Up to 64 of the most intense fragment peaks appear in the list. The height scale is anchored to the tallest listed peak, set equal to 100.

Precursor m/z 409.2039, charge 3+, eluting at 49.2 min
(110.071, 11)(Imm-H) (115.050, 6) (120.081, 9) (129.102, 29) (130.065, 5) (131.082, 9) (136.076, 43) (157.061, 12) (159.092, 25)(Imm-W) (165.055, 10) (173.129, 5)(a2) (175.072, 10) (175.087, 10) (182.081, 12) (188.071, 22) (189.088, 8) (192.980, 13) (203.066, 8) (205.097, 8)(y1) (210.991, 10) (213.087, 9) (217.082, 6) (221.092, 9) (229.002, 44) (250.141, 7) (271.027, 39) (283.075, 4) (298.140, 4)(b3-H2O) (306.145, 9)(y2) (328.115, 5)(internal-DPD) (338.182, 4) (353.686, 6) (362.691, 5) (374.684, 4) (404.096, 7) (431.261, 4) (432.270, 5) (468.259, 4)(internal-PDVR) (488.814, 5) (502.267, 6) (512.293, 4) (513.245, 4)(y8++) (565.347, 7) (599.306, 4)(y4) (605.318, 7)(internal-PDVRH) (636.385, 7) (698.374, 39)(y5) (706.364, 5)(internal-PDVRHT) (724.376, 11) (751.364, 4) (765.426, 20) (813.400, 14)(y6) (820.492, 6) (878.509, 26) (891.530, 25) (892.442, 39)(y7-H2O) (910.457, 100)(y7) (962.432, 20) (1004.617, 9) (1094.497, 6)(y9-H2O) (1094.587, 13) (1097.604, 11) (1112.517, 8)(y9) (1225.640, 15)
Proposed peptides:
1. ISDPDVRHTW (confidence 99%)
Theoretical neutral mass: 1224.5887 Da
Mass error: +0.9 ppm
Bond coverage: 8 of 9
Taxon: Homo sapiens
Neutral mass: 1224.590 Da
Probable co-eluting peptide: MSEIEAKVRY, charge 3, m/z 409.21; its peaks: 182.08 = y1 | 338.18 = y2 | 565.35 = y4 | 636.39 = y5 | 765.43 = y6 | 878.51 = y7 | 1094.59 = y9

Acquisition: Sample organism: Homo sapiens. Recorded for this sample: material: primary tumor tissue (colon); clinical group: colorectal adenocarcinoma; extract: HLA class I peptides (W6/32 immunoprecipitation). No protease step here; the peptides were measured undigested. The data come from Orbitrap Ascend.